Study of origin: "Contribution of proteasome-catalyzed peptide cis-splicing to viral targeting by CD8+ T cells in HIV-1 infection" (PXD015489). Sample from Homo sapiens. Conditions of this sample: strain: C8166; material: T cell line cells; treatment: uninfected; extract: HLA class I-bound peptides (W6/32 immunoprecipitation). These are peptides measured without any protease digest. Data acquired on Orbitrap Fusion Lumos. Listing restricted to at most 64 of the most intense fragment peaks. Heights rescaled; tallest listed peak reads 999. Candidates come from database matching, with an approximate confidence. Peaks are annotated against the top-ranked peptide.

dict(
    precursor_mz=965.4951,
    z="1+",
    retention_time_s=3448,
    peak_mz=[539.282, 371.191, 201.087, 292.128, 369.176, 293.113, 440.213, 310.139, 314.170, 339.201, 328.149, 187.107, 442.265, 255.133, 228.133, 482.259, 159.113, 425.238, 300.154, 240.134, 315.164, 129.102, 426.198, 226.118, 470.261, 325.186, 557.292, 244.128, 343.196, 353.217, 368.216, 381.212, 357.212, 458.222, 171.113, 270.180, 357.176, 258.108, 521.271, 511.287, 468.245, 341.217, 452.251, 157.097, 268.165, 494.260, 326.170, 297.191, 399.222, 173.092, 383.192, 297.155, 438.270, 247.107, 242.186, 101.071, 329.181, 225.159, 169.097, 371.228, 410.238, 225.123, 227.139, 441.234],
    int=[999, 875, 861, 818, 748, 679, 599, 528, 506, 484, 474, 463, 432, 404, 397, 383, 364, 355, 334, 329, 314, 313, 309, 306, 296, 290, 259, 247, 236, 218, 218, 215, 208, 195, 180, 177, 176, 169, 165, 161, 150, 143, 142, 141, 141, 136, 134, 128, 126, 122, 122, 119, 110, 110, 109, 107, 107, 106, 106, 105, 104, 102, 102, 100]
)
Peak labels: 539.282 b6-18, 371.191 b4, 201.087 b2, 292.128 y2-18, 310.139 y2, 314.170 b3, 442.265 a5, 300.154 int(ELG), 315.164 int(SVQ), 226.118 int(GVS-18), 470.261 b5, 557.292 b6, 244.128 int(GVS), 343.196 a4, 357.212 int(LGVS), 270.180 int(LGV), 452.251 b5-18, 399.222 int(ELGV), 173.092 a2, 297.155 int(SVQ-18), 101.071 imm Q
Likeliest peptide: AELGVSVQY (prob. 99%)
PTMs: none; Backbone bonds with an ion: 6 of 8; From protein: Epididymis-specific alpha-mannosidase (MAN2B2, Q9Y2E5); Protein's organism: Homo sapiens; Observed mass: 964.488 Da; Residues the ladder does not order: A1-E2, Q8-Y9